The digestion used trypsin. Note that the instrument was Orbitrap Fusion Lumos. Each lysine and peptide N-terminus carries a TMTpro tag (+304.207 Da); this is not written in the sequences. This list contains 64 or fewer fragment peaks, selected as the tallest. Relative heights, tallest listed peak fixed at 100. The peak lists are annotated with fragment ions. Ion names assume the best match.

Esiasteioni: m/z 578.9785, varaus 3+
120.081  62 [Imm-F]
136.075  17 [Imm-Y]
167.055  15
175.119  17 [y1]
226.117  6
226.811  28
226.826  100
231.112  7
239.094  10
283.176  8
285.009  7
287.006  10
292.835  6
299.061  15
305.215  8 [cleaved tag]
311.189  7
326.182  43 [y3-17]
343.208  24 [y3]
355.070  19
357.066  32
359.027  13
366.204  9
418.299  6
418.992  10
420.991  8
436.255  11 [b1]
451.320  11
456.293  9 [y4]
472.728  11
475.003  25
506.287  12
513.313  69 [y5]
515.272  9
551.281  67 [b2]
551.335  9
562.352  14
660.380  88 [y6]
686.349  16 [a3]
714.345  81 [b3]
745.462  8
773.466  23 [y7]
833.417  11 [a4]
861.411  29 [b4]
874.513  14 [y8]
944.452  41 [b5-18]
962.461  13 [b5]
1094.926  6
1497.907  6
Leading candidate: MDYFTLFGLPAR
Match probability: 0.99
Other contenders: none in contention
Calculated mass: 1733.9136 Da; Precursor mass error: +0.1 ppm; Explained intensity: 60%; Bond coverage: 10 of 11; Order not fixed by the main ion series: P10-A11